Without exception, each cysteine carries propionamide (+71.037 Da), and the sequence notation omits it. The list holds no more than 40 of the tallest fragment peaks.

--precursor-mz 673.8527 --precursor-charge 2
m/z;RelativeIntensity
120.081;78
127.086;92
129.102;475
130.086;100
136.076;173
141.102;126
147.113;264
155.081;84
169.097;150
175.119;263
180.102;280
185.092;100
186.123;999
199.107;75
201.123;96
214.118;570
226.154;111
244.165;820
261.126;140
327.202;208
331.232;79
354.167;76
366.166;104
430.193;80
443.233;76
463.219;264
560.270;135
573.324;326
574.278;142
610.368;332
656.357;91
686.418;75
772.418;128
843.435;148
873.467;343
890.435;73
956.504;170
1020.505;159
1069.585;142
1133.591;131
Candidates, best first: {"NVLM[Oxidation]TVVNTDPK": "99%"}
Mods: oxidation on M4 | Mass error: -0.2 ppm | Explained intensity: 61% | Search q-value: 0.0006 | Source protein: Nicotinamide phosphoribosyltransferase (PANT1444_LOCUS10759, A0A7S0HLN1) | Position in protein: 138-149 | Precursor neutral mass: 1345.691 Da | Order not fixed by the main ion series: N1-V2, N8-D10
Explained peaks:
147.11 → y1
244.17 → y2
574.28 → y5
772.42 → y7
873.47 → y8
1020.51 → y9
1133.59 → y10
214.12 → b2
327.20 → b3
129.10 → y1-H2O
130.09 → y1-NH3
226.15 → y2-H2O
956.50 → y9-CH4SO
1069.59 → y10-CH4SO
186.12 → a2
201.12 → int(TV)
261.13 → int(LM[Oxidation])
430.19 → int(VNTD)

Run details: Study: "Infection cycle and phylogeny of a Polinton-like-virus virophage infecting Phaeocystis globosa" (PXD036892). Viral lysates: SDS lysis, SDS-PAGE and in-gel trypsin digestion, 60 min gradient. Cells: SDS lysis, bead beating and sonication, S-Trap in-solution trypsin digestion, 120 min gradient. Nano-LC-MS/MS on Q Exactive Plus or HF, positive mode, data-dependent HCD. Recorded for this sample: method: Q Exactive HF. The protease used was trypsin. Fragmentation method: HCD.